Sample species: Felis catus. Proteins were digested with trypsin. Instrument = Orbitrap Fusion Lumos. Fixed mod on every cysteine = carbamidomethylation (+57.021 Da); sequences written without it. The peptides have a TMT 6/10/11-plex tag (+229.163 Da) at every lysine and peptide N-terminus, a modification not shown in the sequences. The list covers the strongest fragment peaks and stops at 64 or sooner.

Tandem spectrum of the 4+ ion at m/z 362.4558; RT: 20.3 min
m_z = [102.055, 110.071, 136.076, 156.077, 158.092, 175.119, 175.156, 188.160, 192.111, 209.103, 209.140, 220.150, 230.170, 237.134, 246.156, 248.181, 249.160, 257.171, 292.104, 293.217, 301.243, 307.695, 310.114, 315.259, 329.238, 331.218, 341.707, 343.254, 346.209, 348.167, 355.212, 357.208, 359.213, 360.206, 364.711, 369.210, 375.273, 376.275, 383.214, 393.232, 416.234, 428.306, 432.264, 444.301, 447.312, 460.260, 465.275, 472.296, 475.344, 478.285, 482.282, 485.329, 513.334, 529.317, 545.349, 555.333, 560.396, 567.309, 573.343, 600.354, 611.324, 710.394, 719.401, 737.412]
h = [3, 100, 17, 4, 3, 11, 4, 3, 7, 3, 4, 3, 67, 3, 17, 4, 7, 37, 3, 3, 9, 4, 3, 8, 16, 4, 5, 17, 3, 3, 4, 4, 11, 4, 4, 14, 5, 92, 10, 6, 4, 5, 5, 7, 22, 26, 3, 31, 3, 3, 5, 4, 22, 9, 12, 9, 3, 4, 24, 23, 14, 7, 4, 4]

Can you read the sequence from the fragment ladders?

In neutral form, the 4+ precursor at m/z 362.4558 has a mass of 1445.794 Da.

Beginning at water plus a proton (19.018), read the y ions from the C-terminus:
y1 175.119: +156.101 = R
y2 246.156: +71.037 = A
y3 383.214: +137.058 = H
y4 482.282: +99.068 = V
y5 611.324: +129.042 = E
y6 710.394: +99.070 = V
Remainder from the last y ion to MH+: 736.41 = an open gap

The b ions, taken from the N-terminus, build up from a proton (1.007):
b1 329.238: +328.231 = V with the terminal +229.16
b2 428.306: +99.068 = V
b3 485.329: +57.023 = G
b4 600.354: +115.025 = D
b5 737.412: +137.058 = H

We match the spectrum to VVGDHVEVHAR, calculated mass 1445.794 Da.

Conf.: 99%
Explained peaks: 102.055 = immonium E; 110.071 = immonium H; 158.092 = y1-NH3+; 175.119 = y1+; 192.111 = y3++; 230.170 = intact tag; 246.156 = y2+; 301.243 = a1+; 310.114 = int. GDH; 329.238 = b1+; 360.206 = b5-H2O++; 369.210 = b5++; 383.214 = y3+; 428.306 = b2+; 482.282 = y4+; 485.329 = b3+; 600.354 = b4+; 611.324 = y5+; 710.394 = y6+; 719.401 = b5-H2O+; 737.412 = b5+